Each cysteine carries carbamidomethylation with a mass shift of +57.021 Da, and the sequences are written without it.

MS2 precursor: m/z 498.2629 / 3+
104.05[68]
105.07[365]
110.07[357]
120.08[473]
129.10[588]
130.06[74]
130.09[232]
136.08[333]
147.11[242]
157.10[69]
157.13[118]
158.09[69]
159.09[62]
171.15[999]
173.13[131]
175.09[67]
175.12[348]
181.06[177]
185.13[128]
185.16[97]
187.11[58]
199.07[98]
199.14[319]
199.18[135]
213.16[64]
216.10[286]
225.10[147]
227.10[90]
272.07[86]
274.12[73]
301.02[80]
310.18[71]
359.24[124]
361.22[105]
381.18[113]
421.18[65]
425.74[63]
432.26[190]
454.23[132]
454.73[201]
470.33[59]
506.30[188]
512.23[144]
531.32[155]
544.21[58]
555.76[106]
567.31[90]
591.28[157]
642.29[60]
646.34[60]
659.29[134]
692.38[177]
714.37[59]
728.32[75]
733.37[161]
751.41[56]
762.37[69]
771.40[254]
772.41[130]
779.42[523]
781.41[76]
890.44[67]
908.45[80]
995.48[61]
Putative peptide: VVLAN(deam)SHGFIGSYK - 98%
Elemental formula: C69H105N17O20; Monoisotopic mass: 1491.7722 Da; Intensity explained: 52%; Bond coverage: 11 of 13; Protein match: Peptidase U62 (pmbA, A0A0K2GA68)
What each peak is: [(110.07, "Imm-H"), (120.08, "Imm-F"), (129.10, "y1-H2O"), (130.09, "y1-NH3"), (136.08, "Imm-Y"), (147.11, "y1"), (157.13, "int LA-CO"), (171.15, "a2"), (185.13, "int LA"), (185.16, "int VL-CO"), (199.14, "b2"), (213.16, "int VL"), (225.10, "int SH"), (310.18, "y2"), (454.23, "y4"), (454.73, "y8++"), (555.76, "y10++"), (567.31, "y5"), (591.28, "y11++"), (714.37, "y6"), (762.37, "b8-NH3"), (771.40, "y7"), (890.44, "y8-H2O"), (908.45, "y8"), (995.48, "y9")]

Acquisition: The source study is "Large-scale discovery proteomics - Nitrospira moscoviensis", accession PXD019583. The biological source of the sample is Nitrospira moscoviensis. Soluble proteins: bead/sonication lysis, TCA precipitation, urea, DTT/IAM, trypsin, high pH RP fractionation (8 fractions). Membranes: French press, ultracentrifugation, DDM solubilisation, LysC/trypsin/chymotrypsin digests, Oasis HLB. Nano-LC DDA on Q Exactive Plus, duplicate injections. Sample conditions: run type: fraction series; strain: M-1; genome: NZ_CP011801.1; material: cells; medium: NOB mineral salts medium with nitrite; setting: membrane bioreactor, steady state; extract: soluble protein fraction, high pH reversed-phase fractionated; fraction: high pH fraction 6. Peptides were produced with trypsin as the protease.